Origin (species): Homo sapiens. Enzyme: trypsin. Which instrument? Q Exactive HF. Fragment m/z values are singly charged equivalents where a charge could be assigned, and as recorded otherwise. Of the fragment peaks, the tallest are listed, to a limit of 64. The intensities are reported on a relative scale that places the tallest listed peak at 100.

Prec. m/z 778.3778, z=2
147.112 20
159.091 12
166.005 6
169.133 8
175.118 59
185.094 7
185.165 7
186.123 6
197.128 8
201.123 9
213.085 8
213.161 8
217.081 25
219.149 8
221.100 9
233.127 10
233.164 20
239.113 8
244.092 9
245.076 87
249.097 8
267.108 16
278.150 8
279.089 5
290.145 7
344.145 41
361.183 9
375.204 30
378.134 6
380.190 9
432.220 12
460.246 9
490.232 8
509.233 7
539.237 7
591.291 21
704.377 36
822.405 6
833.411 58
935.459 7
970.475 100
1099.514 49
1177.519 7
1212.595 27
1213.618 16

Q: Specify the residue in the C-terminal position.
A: Arginine (R)

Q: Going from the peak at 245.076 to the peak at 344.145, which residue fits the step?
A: The spacing of 99.069 matches valine (V), whose residue mass is 99.068.

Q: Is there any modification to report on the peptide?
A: No.

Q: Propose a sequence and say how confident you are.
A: DEVLEHELMVADR, probability 99%

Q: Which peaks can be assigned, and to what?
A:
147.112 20 unknown
159.091 12 unknown
166.005 6 unknown
169.133 8 unknown
175.118 59 y1
185.094 7 unknown
185.165 7 internal VL-CO
186.123 6 unknown
197.128 8 unknown
201.123 9 unknown
213.085 8 unknown
213.161 8 internal VL
217.081 25 a2
219.149 8 unknown
221.100 9 unknown
233.127 10 unknown
233.164 20 unknown
239.113 8 internal EH-CO
244.092 9 unknown
245.076 87 b2
249.097 8 internal EH-H2O
267.108 16 internal EH
278.150 8 unknown
279.089 5 unknown
290.145 7 y2
344.145 41 b3
361.183 9 y3
375.204 30 unknown
378.134 6 unknown
380.190 9 internal LEH
432.220 12 unknown
460.246 9 y4
490.232 8 unknown
509.233 7 internal LEHE
539.237 7 unknown
591.291 21 y5
704.377 36 y6
822.405 6 unknown
833.411 58 y7
935.459 7 unknown
970.475 100 y8
1099.514 49 y9
1177.519 7 unknown
1212.595 27 y10
1213.618 16 unknown